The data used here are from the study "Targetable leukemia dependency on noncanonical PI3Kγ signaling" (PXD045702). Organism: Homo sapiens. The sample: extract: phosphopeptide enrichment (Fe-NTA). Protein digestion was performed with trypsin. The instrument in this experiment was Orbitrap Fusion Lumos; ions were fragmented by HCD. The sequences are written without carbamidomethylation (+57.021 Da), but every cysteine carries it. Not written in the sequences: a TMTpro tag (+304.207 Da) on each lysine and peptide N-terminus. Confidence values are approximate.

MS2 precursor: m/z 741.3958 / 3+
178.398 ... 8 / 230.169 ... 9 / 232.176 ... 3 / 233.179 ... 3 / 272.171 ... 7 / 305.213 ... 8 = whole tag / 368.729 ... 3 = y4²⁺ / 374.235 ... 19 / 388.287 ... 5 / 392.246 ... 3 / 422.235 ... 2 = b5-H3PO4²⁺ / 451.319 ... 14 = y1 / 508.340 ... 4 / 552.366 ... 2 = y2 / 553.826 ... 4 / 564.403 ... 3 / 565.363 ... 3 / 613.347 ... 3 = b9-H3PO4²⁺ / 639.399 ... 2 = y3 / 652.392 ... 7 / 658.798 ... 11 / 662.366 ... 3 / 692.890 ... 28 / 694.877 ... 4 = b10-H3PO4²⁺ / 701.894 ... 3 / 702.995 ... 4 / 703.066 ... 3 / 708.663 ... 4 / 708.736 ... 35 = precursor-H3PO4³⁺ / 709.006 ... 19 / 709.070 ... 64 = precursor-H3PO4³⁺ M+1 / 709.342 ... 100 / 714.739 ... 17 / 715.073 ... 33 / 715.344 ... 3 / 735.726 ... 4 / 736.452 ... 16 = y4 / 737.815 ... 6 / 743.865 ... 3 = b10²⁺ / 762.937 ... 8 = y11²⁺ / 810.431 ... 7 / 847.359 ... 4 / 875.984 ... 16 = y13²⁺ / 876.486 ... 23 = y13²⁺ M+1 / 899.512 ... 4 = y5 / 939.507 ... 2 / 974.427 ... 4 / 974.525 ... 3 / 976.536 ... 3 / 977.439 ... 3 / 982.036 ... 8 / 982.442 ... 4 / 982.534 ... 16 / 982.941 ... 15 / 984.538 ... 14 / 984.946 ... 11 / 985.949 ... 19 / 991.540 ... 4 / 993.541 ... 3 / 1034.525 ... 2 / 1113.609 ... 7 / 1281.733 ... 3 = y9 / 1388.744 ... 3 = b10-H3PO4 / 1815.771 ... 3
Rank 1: S(+79.97)PESRPSVVYPSTK
Confidence: secure
Molecular formula: C83[13C]14H159N20[15N]4O32P
Theoretical neutral mass: 2221.1641 Da
Precursor error: +0.7 ppm
Explained intensity: 32%
Backbone bonds with an ion: 8 of 13
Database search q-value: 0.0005
From protein: Probable helicase with zinc finger domain (HELZ, P42694)
Location: 1317-1330
Taxon: Homo sapiens
Neutral mass: 2221.166 Da
Order not shown by the fragments: P2-E3, S4-R5, P6-V9